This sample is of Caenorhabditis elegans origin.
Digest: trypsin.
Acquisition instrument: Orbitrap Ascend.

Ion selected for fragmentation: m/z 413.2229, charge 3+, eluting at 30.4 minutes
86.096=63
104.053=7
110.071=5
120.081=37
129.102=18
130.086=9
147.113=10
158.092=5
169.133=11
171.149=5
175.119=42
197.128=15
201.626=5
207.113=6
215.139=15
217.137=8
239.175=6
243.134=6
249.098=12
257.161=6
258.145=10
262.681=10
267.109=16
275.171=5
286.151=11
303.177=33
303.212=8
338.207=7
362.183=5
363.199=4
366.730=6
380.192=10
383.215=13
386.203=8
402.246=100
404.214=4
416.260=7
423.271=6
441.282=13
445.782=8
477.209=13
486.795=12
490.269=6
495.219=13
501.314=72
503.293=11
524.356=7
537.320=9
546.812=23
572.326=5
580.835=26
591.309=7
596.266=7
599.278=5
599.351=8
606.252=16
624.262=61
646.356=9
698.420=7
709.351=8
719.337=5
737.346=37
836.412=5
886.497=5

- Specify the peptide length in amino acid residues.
  10 residues long.

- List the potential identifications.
  EHLDEIVVQR (high)

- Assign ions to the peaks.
  * 86.096 = imm L/I
* 110.071 = imm H
* 158.092 = y1-NH3
* 175.119 = y1
* 201.626 = y3 2+
* 215.139 = int. EI-CO
* 243.134 = int. EI
* 249.098 = b2-H2O
* 267.109 = b2
* 286.151 = y2-NH3
* 303.177 = y2
* 362.183 = b3-H2O
* 380.192 = b3
* 402.246 = y3
* 477.209 = b4-H2O
* 495.219 = b4
* 501.314 = y4
* 596.266 = a5
* 606.252 = b5-H2O
* 624.262 = b5
* 709.351 = a6
* 719.337 = b6-H2O
* 737.346 = b6
* 836.412 = b7

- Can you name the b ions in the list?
  b2, b3, b4, b5, b6 and b7.